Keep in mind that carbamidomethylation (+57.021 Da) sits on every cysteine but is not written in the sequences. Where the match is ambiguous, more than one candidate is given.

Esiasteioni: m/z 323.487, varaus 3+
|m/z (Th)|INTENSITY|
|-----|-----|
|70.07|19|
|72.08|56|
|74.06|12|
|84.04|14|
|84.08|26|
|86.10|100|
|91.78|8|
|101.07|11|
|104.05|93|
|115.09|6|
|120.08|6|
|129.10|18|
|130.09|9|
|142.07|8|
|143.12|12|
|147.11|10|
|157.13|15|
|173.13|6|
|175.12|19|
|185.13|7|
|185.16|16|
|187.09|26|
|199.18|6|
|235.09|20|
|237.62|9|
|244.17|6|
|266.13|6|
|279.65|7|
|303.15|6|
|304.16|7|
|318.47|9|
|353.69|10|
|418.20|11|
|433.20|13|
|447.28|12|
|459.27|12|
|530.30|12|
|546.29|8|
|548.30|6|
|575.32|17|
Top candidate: MMMQSGRK
Certainty: 98%
Mods: none
Molecular formula: C37H69N13O11S3
Theoretical neutral mass: 967.4402 Da
Share of listed intensity explained: 39%
Bonds covered: 4 of 7
Measured neutral mass: 967.439 Da
What each peak is:
y1²⁺ 74.06
imm. Q-NH3 84.04
imm. K-NH3 84.08
imm. Q 101.07
imm. M 104.05
y1-H2O 129.10
y1-NH3 130.09
y1 147.11
a2 235.09
y5-NH3²⁺ 279.65
y6²⁺ 353.69
y4 447.28
y5 575.32

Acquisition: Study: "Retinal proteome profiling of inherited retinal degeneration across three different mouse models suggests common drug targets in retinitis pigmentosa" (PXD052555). Material from Mus musculus was analysed. The protein sample was treated with trypsin for digestion. The measurements used Q Exactive as the mass spectrometer and HCD for fragmentation.